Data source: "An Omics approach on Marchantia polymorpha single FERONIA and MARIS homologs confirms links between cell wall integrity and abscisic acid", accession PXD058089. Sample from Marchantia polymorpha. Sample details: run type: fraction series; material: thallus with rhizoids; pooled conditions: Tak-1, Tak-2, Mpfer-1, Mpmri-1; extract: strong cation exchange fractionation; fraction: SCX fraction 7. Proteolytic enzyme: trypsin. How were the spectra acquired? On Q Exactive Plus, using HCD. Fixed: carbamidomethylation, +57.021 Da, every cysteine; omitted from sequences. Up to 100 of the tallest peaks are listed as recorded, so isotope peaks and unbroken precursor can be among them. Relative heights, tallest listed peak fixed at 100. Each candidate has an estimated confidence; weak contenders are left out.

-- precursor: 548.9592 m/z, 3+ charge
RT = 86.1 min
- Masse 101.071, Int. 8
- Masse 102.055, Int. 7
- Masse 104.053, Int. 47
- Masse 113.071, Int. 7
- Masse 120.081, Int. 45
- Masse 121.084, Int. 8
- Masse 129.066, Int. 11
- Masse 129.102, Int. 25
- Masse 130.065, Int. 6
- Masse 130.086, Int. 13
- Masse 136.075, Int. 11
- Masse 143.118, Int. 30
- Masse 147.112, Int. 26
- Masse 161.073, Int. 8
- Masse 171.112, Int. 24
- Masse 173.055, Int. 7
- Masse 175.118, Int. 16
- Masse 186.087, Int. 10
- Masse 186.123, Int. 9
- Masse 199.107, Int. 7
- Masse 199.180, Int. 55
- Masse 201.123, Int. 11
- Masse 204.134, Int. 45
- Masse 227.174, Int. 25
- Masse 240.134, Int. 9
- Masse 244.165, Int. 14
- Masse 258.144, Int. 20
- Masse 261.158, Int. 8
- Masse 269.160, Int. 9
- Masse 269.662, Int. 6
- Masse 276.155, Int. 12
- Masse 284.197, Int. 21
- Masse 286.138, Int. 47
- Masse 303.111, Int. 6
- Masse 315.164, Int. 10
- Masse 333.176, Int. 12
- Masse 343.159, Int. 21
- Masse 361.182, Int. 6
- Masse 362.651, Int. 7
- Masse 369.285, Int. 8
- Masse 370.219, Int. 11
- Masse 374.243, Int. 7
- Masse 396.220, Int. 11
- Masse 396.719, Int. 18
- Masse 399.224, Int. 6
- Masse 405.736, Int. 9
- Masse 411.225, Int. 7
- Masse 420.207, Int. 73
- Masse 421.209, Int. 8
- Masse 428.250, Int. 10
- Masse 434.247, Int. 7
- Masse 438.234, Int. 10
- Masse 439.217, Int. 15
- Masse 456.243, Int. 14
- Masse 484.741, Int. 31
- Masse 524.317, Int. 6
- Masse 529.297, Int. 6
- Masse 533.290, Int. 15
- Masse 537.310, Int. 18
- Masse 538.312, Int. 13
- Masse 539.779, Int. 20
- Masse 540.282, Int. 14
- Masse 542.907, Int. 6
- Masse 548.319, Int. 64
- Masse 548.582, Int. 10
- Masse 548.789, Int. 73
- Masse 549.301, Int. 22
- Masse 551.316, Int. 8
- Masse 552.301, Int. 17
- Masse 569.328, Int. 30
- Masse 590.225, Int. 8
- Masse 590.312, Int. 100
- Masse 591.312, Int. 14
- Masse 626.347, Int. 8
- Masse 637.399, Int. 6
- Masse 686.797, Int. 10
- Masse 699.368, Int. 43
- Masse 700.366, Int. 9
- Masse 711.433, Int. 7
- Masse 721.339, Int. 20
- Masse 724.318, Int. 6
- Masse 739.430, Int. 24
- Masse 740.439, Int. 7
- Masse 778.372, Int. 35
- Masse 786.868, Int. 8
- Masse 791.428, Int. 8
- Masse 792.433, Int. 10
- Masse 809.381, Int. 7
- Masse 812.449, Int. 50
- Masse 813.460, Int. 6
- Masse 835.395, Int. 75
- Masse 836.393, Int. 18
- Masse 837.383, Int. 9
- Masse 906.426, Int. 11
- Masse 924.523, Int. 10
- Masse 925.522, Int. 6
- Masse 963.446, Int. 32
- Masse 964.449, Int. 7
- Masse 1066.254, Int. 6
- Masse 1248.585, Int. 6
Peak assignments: 147.112: y1 +K; 204.134: y2 +G; 333.176: y3 +E; 420.207: y4 +S; 533.290: y5 +I; 590.312: y6 +G; 361.182: y7++ +M; 778.372: y8 +G; 835.395: y9 +G; 906.426: y10 +A; 963.446: y11 +G; 1248.585: y14 +GDL; 227.174: b2 +IL; 284.197: b3 +G; 569.328: b6 +LGD; 739.430: b8 +LG; 129.102: y1-H2O; 130.086: y1-NH3; 186.123: y2-H2O; 315.164: y3-H2O; 258.144: y5-H2O++; 551.316: b6-H2O; 199.180: a2; 711.433: a8; 101.071: internal GA-CO; 129.066: internal GA; 143.118: internal LG-CO; 171.112: internal LG; 186.087: internal GAG; 201.123: internal IS; 303.111: internal GGMG; 343.159: internal GLGD; 102.055: immonium E; 104.053: immonium M; 421.209: y4 iso1; 591.312: y6 iso1; 740.439: b8 iso1; 836.393: y9 iso1; 964.449: y11 iso1
Assignment: ILGLGDLGAGGMGISEGK
How sure: 99%
Alternatives: none found
PTMs: none | Molecular formula: C70H121N19O24S | Calculated monoisotopic mass: 1643.8553 Da | Precursor error: +0.3 ppm | Cleavages seen: 15 of 17 | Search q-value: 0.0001 | Precursor neutral mass: 1643.856 Da | Residues whose order the peaks leave open: G5-D6
Probably mixed in: DGLLFLYEK, charge 2, m/z 549.30; its peaks: 173.055: b2; 276.155: y2; 286.138: b3; 399.224: b4; 439.217: y3; 552.301: y4; 699.368: y5; 812.449: y6